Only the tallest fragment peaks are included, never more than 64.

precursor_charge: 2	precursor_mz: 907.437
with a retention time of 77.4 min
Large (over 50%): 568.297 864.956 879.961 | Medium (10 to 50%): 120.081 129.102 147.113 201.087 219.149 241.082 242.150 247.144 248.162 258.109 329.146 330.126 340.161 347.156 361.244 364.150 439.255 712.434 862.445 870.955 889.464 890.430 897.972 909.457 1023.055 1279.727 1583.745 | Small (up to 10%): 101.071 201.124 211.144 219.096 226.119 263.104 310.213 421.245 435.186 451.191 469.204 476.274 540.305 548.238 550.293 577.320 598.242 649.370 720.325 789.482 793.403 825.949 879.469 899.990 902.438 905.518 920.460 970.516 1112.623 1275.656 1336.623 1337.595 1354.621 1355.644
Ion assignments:
ion	m/z
y2	219.096
y3	347.156
b2	247.144
b7	720.325
b9	920.460
b13	1354.621
y2-H2O	201.087
y3-H2O	329.146
y3-NH3	330.126
b9-H2O	902.438
b13-H2O	1336.623
b13-NH3	1337.595
a2	219.149
internal TFD	364.150
internal TFDA	435.186
immonium Q	101.071
immonium F	120.081
Proposed sequence: VFSSNGQSITFDAIQEA
ID confidence: 0.90
Molecular formula: C79H120N20O29; Bond coverage: 6 of 16; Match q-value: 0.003; Observed mass: 1812.859 Da; Specificity: one end was not made by the enzyme; Order not fixed by the main ion series: V1-F2, S3-Q7, S8-I9, T10-A13, E16-A17

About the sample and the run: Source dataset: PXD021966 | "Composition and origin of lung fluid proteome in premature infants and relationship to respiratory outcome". Organism of origin: Homo sapiens. Conditions of this sample: material: tracheal aspirate; clinical group: intubated premature infant with lung injury. The protein sample was treated with trypsin for digestion. Note that the data were acquired on Q Exactive with HCD fragmentation.